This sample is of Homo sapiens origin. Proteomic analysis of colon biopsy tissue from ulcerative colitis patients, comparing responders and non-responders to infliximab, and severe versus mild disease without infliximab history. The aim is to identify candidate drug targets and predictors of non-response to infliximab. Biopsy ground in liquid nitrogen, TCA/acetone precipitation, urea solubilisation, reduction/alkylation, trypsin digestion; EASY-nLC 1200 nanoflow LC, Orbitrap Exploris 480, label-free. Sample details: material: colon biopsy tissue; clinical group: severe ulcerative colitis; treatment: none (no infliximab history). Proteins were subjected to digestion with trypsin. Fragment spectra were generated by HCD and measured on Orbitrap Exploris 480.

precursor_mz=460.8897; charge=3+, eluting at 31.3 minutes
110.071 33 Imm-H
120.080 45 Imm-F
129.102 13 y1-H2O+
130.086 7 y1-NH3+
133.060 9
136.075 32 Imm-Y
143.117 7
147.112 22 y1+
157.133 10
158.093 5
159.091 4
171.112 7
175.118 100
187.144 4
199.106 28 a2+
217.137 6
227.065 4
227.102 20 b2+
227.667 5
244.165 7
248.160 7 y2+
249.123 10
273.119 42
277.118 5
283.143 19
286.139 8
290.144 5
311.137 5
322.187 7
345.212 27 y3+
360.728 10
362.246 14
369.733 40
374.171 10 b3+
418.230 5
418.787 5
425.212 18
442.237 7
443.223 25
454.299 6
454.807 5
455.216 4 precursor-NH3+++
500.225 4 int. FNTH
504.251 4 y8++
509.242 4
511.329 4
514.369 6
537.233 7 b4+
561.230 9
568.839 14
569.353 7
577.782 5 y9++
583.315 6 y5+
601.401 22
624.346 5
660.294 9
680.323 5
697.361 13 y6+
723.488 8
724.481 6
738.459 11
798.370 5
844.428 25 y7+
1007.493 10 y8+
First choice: PEFYFNTHPTK (confident, 99%)
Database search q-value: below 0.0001
Organism: Homo sapiens
Neutral mass: 1379.647 Da
Stretches of unproven order: P1-E2, T7-H8